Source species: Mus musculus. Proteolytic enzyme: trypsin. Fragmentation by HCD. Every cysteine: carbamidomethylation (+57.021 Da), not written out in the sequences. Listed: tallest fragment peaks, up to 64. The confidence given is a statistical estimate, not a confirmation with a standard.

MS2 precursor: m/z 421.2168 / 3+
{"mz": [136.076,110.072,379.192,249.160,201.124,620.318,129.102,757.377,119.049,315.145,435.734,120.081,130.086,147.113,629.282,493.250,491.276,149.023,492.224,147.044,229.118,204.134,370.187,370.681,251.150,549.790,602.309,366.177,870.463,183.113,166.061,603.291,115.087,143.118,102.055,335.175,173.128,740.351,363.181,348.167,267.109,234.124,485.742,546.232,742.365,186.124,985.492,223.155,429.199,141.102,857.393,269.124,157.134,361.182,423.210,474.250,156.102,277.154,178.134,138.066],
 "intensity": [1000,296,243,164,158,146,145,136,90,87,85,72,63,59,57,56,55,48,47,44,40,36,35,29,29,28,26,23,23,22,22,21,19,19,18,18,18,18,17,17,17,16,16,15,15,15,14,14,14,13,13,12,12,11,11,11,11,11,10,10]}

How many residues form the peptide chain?
Its length is 10 residues.

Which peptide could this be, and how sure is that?
YLDIHERMGK
Assignment confidence: 0.99
Other contenders: n/a

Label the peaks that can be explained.
y1 = 147.113 | y2 = 204.134 | y3 = 335.175 | y4 = 491.276 | y5 = 620.318 | y6 = 757.377 | y6++ = 379.192 | y7 = 870.463 | y7++ = 435.734 | y8 = 985.492 | y8++ = 493.250 | y9++ = 549.790 | b2 = 277.154 | y1-H2O = 129.102 | y1-NH3 = 130.086 | y2-H2O = 186.124 | y4-NH3 = 474.250 | y5-H2O = 602.309 | y5-NH3 = 603.291 | y6-NH3 = 740.351 | y6-H2O++ = 370.187 | y6-NH3++ = 370.681 | a2 = 249.160 | LD-CO internal = 201.124 | IH-CO internal = 223.155 | LD internal = 229.118 | IH internal = 251.150 | HE internal = 267.109 | DIH internal = 366.177 | HER internal = 423.210 | imm E = 102.055 | imm H = 110.072 | imm Y = 136.076

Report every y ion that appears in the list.
y1, y2, y3, y4, y5, y6, y7, y8 and y9.

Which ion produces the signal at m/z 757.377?
The peak at m/z 757.377 is assigned to y6, which represents the last 6 residues (HERMGK), charge 1+.

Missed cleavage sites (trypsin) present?
The enzyme failed to cut after R7, giving a count of 1.